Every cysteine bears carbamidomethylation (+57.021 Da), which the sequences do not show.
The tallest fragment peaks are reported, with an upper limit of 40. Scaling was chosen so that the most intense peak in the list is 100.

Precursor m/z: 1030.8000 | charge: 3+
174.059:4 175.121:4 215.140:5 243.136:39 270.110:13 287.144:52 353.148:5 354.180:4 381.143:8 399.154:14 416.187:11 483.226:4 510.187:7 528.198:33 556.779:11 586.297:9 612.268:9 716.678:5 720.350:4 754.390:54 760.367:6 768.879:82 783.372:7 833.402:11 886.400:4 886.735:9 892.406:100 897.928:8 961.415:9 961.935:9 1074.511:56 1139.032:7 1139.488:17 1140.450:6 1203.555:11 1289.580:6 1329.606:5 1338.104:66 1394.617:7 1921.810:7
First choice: [Acetyl]-MLEPGDEEPQQEEPPTESRDPAPGQER
Probability: 0.99
Close rivals: none in contention
Calculated monoisotopic mass: 3089.3520 Da | Precursor mass error: +8.5 ppm | Intensity explained: 86% | Backbone bonds with an ion: 15 of 26 | Observed mass: 3089.378 Da | Order taken from the database: G5-D6, P9-Q11, P15-E17, S18-D20, P21-A22, P23-E26
Explained peaks: {"892.406": "y_24+++", "768.879": "y_14++", "1338.104": "y_24++", "1074.511": "y_19++", "754.390": "y_7+", "287.144": "b_2+", "243.136": "int. LE", "528.198": "int. PGDEE", "399.154": "int. EPGD", "270.110": "int. PGD", "1203.555": "y_21++", "833.402": "y_15++", "556.779": "y_10++", "416.187": "b_3+", "612.268": "int. PQQEE", "586.297": "y_5+", "897.928": "y_16++", "1139.032": "y_20++", "760.367": "y_14-NH3++", "1289.580": "y_23++", "215.140": "int. LE-CO", "175.121": "y_1+", "354.180": "int. PQQ", "174.059": "b_1+", "720.350": "y_13++", "483.226": "int. EPQQ"}

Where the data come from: Material from Homo sapiens was analysed. Method used for fragmentation: HCD.